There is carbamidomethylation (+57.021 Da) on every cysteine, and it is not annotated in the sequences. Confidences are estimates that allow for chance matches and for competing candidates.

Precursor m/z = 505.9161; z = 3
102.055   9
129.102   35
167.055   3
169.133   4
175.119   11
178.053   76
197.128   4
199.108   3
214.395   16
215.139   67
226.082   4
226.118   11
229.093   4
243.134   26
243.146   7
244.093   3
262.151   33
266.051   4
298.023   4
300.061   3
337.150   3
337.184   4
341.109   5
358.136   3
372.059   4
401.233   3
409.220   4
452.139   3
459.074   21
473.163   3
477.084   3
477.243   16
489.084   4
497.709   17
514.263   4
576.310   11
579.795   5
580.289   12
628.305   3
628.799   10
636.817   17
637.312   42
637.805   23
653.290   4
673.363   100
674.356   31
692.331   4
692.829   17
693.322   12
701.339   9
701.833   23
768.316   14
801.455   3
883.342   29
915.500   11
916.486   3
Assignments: y1 = 175.119, y2 = 262.151, y4 = 477.243, y5 = 576.310, y6 = 673.363, y6^2 = 337.184, y7 = 801.455, y7^2 = 401.233, y8 = 915.500, y10^2 = 579.795, y11^2 = 637.312, y12^2 = 701.833, b2 = 243.134, y9-NH3^2 = 514.263, y11-H2O^2 = 628.305, y11-NH3^2 = 628.799, y12-H2O^2 = 692.829, y12-NH3^2 = 693.322, a2 = 215.139, internal PV-CO = 169.133, internal PV = 197.128, internal NE-H2O = 226.082, internal NK = 243.146, internal NE = 244.093, internal NEN = 358.136, internal N(deam)NEN = 473.163, E immonium = 102.055
Ranked matches: {"LEN(deam)NENKPVTNSR": 0.40, "LENN(deam)ENKPVTNSR": 0.40, "LENNEN(deam)KPVTNSR": 0.20}
Too few site-determining ions to place the modification firmly.
Protein: YTH domain-containing family protein 2 (Ythdf2, Q91YT7)
Position in protein: 515-527
Measured neutral mass: 1514.726 Da

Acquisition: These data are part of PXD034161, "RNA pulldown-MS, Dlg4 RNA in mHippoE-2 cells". Taxon: Mus musculus. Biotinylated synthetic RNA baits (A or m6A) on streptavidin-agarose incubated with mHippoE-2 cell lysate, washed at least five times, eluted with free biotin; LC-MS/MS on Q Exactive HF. Experimental condition: strain: mHippoE-2; material: hippocampal cell line lysate; extract: RNA pulldown, streptavidin-agarose, biotin elution. The sample was digested using trypsin. The measurements were made on Q Exactive HF.